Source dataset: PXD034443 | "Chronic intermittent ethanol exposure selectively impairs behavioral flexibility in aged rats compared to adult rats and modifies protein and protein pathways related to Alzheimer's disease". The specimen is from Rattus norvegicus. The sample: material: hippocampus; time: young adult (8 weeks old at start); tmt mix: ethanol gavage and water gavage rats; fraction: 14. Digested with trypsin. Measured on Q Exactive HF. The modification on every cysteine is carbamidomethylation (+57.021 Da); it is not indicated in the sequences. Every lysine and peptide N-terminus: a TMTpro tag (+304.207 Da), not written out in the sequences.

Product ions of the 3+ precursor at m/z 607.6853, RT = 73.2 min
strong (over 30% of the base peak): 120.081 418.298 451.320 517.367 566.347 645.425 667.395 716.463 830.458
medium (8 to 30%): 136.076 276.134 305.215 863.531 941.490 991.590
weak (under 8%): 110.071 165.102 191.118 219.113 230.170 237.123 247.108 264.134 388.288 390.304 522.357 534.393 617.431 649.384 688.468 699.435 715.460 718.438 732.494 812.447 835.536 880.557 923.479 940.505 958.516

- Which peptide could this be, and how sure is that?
  LVQAFQYTDK
Probability correct: 99%

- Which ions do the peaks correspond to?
  451.320 = y1 | 566.347 = y2 | 667.395 = y3 | 830.458 = y4 | 958.516 = y5 | 418.298 = b1 | 517.367 = b2 | 645.425 = b3 | 716.463 = b4 | 863.531 = b5 | 991.590 = b6 | 649.384 = y3-H2O | 812.447 = y4-H2O | 940.505 = y5-H2O | 941.490 = y5-NH3 | 699.435 = b4-NH3 | 390.304 = a1 | 617.431 = a3 | 688.468 = a4 | 835.536 = a5 | 191.118 = internal AF-CO | 219.113 = internal AF | 276.134 = internal FQ | 120.081 = F immonium | 136.076 = Y immonium | 305.215 = tag ion

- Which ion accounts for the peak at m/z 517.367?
  The peak at m/z 517.367 is b2: the first 2 residues (LV), charge 1+.